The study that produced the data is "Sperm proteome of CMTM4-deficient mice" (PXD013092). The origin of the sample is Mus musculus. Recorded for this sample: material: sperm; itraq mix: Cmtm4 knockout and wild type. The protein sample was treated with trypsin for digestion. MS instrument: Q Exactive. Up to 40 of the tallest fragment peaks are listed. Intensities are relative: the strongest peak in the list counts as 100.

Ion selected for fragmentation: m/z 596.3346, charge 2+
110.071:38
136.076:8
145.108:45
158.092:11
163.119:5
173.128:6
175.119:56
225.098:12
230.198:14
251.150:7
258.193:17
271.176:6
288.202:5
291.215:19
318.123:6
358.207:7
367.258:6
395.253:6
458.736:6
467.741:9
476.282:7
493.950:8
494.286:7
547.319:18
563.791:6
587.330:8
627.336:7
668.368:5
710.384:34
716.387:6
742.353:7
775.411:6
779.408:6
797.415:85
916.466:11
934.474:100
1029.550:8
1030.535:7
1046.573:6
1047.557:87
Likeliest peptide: (itraq4)-LHSYATSIR - 0.99
Modified residues: an iTRAQ 4-plex tag on the N-terminus | Molecular formula: C50[13C]3H86N15[15N]O15 | Calculated monoisotopic mass: 1190.6530 Da | Mass error: +1.4 ppm | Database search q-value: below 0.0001 | Precursor neutral mass: 1190.655 Da
What each peak is:
H immonium: 110.071
Y immonium: 136.076
cleaved tag: 145.108
y1-NH3: 158.092
y1: 175.119
int. HS: 225.098
a1: 230.198
b1: 258.193
y2-NH3: 271.176
y2: 288.202
y3-NH3: 358.207
a2: 367.258
b2: 395.253
y8-H2O(2+): 458.736
y8(2+): 467.741
y4: 476.282
y5: 547.319
p-H2O(2+): 587.330
b4-H2O: 627.336
y6: 710.384
b5: 716.387
y7-H2O: 779.408
y7: 797.415
y8-H2O: 916.466
y8: 934.474